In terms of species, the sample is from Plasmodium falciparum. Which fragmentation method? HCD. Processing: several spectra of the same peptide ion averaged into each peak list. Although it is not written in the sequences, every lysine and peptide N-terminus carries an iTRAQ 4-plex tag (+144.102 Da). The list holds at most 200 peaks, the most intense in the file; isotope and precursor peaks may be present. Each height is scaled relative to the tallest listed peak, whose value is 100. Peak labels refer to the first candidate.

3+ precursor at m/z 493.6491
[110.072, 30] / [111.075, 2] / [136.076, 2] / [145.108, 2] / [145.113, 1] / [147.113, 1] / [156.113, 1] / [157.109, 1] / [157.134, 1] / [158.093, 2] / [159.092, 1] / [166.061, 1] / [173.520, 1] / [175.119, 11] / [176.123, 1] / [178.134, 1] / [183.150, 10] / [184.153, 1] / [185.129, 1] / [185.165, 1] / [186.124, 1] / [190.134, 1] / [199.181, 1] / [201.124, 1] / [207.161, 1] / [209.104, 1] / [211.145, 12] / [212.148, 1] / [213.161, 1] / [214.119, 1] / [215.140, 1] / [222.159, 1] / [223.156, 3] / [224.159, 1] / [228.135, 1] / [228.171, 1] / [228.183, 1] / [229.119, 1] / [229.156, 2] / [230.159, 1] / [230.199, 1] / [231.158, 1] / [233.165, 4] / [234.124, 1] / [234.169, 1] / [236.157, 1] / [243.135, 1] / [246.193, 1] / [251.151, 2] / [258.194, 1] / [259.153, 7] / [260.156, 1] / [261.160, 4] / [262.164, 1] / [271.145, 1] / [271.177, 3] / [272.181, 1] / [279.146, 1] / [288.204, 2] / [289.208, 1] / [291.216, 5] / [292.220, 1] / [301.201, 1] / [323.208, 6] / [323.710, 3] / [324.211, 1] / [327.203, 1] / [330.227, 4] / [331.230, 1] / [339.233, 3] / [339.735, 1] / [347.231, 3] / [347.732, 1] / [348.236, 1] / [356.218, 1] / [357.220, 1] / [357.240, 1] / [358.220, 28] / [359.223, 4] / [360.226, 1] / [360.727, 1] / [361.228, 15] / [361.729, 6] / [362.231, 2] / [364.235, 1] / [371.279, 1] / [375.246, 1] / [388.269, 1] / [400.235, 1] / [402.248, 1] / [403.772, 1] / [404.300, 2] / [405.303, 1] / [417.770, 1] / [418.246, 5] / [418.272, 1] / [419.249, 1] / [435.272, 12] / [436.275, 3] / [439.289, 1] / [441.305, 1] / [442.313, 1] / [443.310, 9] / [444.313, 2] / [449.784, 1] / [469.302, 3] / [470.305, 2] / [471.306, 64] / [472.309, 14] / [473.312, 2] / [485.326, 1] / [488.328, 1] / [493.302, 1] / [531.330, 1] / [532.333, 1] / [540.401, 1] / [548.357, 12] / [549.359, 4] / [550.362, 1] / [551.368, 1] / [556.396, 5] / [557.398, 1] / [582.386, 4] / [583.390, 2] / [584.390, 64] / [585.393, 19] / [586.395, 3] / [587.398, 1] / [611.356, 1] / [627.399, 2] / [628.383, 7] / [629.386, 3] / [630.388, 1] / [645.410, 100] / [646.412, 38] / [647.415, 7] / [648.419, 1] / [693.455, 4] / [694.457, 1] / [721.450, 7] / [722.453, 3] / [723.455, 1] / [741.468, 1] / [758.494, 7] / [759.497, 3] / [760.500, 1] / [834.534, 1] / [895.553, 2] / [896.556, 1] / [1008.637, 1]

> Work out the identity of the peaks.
[(175.119, "y1"), (288.204, "y2"), (435.272, "y3"), (548.357, "y4"), (645.410, "y5"), (323.208, "y5^2"), (758.494, "y6"), (895.553, "y7"), (1008.637, "y8"), (259.153, "b1"), (358.220, "b2"), (471.306, "b3"), (584.390, "b4"), (721.450, "b5"), (361.228, "b5^2"), (834.534, "b6"), (417.770, "b6^2"), (157.109, "y1-18"), (158.093, "y1-17"), (271.177, "y2-17"), (418.246, "y3-17"), (531.330, "y4-17"), (628.383, "y5-17"), (741.468, "y6-17"), (231.158, "a1"), (330.227, "a2"), (443.310, "a3"), (556.396, "a4"), (693.455, "a5"), (183.150, "int. IP-28"), (185.165, "int. VI-28"), (211.145, "int. IP"), (213.161, "int. VI"), (223.156, "int. IH-28"), (233.165, "int. LF-28"), (251.151, "int. IH"), (261.160, "int. LF"), (364.235, "int. IIH"), (110.072, "Imm-H"), (145.108, "whole tag"), (111.075, "Imm-H 13C"), (176.123, "y1 13C"), (184.153, "int. IP-28 13C"), (212.148, "int. IP 13C"), (224.159, "int. IH-28 13C"), (234.169, "int. LF-28 13C"), (260.156, "b1 13C"), (262.164, "int. LF 13C"), (272.181, "y2-17 13C"), (289.208, "y2 13C"), (323.710, "y5^2 13C"), (324.211, "y5^2 13C2"), (331.230, "a2 13C"), (359.223, "b2 13C"), (360.226, "b2 13C2"), (361.729, "b5^2 13C"), (362.231, "b5^2 13C2"), (418.272, "b6^2 13C"), (419.249, "y3-17 13C"), (436.275, "y3 13C"), (444.313, "a3 13C"), (472.309, "b3 13C"), (473.312, "b3 13C2"), (532.333, "y4-17 13C"), (549.359, "y4 13C"), (550.362, "y4 13C2"), (557.398, "a4 13C"), (585.393, "b4 13C"), (586.395, "b4 13C2"), (587.398, "b4 13C3"), (629.386, "y5-17 13C"), (630.388, "y5-17 13C2"), (646.412, "y5 13C"), (647.415, "y5 13C2"), (648.419, "y5 13C3"), (694.457, "a5 13C"), (722.453, "b5 13C"), (723.455, "b5 13C2"), (759.497, "y6 13C"), (760.500, "y6 13C2"), (896.556, "y7 13C")]

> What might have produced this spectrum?
#1 NVIIHIPLFLR - 99%